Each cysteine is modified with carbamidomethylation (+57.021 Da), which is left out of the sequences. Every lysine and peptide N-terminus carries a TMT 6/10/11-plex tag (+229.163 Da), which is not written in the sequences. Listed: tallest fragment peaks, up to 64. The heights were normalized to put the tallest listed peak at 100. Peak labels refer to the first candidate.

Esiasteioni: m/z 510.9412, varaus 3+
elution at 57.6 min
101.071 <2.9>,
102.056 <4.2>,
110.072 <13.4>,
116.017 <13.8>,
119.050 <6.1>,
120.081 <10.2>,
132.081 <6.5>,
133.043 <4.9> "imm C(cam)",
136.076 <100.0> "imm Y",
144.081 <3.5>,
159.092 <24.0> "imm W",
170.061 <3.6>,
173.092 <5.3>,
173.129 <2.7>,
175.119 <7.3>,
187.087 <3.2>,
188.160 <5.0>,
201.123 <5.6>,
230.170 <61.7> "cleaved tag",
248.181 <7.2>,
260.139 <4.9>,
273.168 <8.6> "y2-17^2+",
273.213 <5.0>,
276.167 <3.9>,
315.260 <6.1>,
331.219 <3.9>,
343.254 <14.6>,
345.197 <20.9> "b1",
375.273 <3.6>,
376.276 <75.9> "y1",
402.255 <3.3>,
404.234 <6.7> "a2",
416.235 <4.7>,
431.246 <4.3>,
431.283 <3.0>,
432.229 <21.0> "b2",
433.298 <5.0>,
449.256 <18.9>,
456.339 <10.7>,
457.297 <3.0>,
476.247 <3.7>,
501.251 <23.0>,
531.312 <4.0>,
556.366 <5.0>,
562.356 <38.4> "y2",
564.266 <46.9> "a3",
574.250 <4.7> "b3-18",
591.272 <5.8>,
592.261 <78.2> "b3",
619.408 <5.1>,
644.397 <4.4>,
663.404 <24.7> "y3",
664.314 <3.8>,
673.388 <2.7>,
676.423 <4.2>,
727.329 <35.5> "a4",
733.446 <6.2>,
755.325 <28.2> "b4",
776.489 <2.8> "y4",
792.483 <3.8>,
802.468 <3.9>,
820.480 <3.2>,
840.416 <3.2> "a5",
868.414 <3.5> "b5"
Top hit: DSCYLTWK, probability 0.99
Mods: only the fixed ones
Molecular formula: C64[13C]8H109N13[15N]2O19S
Calculated mass: 1529.7954 Da
Protein: Titin (Ttn, A2ASS6)
Protein positions: 19113-19120
Precursor neutral mass: 1529.802 Da
Order taken from the database: none

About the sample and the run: The sample originates from Mus musculus. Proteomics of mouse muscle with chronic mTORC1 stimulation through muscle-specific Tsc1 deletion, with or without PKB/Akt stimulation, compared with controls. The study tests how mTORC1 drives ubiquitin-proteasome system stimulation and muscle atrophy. Sample details: material: skeletal muscle. Enzyme used for proteolysis: trypsin. The instrument in this experiment was Q Exactive HF.